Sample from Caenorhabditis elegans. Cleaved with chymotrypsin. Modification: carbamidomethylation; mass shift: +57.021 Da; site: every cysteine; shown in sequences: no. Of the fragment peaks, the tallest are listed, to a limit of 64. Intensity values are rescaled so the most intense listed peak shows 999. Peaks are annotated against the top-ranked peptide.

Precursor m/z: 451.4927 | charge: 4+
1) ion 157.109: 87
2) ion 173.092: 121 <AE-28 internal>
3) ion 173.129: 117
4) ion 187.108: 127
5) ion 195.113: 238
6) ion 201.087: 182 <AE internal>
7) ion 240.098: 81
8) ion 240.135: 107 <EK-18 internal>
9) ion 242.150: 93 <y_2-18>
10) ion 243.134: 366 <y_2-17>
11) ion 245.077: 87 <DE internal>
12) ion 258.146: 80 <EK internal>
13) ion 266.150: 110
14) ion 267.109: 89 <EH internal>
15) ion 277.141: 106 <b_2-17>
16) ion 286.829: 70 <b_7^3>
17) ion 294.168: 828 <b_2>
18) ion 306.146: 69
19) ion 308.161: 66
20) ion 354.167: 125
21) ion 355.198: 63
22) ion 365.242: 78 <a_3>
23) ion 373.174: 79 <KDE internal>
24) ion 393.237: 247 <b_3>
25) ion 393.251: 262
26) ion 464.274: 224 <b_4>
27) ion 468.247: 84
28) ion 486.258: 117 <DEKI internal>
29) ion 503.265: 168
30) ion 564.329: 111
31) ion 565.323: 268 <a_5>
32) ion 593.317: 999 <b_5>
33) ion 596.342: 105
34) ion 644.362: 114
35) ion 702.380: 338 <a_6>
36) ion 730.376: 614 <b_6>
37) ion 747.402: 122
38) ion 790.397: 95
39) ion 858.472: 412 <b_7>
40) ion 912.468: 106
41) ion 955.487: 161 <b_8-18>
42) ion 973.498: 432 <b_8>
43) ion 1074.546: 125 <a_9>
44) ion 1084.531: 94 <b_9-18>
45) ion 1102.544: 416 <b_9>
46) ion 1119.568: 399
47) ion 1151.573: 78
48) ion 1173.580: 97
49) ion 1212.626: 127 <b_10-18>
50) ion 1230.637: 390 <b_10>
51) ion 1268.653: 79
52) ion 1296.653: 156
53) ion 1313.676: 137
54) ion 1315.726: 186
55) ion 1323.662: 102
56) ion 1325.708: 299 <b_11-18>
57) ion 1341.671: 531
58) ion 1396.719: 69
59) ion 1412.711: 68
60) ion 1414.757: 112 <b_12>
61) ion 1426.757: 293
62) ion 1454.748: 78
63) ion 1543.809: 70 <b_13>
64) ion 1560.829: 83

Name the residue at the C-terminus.
The residue is leucine or isoleucine (L/I).

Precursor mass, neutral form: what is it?
1801.942 Da, found by subtracting 1.00728 from the m/z and multiplying the difference by 4.

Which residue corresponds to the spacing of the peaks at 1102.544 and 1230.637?
With a residue mass of 128.095, lysine (K) matches the gap of 128.093.

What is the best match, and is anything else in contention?
RHVAEHKDEKIAEQL
Assignment confidence: firm

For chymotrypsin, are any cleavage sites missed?
Missed cleavages: none.

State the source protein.
Vitellogenin-6 (vit-6, P18948), residues 394 to 408.

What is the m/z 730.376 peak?
It is b_6 at m/z 730.376: the first 6 residues (RHVAEH), charge 1+.

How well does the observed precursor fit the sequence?
Taking 451.4932 as the calculated m/z, the error equals -1.0 ppm.